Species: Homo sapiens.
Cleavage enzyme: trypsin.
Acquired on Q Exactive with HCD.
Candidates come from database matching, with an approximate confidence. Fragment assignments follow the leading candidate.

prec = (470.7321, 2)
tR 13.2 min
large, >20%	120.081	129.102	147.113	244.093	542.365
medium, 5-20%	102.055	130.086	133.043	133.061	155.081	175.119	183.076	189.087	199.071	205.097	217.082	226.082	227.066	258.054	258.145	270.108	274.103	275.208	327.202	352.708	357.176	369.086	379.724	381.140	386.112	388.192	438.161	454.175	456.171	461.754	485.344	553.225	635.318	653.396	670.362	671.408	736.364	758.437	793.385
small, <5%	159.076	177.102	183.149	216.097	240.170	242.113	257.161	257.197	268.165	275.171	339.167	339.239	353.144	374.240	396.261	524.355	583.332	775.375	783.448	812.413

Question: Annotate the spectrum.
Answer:
120.08 imm F
129.10 y_1-H2O+
130.09 y_1-NH3+
133.04 imm C(cam)
147.11 y_1+
177.10 a_2+
205.10 b_2+
257.16 y_2-H2O+
258.15 y_2-NH3+
275.17 y_2+
374.24 y_3+
388.19 y_7-H2O++
635.32 y_5+
736.36 y_6+
775.38 y_7-H2O+
793.39 y_7+

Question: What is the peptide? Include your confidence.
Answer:
1) FGTC[Carbamidomethyl]TVQK (almost certain)

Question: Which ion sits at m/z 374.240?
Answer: Ion: y_3+. m/z: 374.240. Corresponds to the last 3 residues (VQK), charge 1+.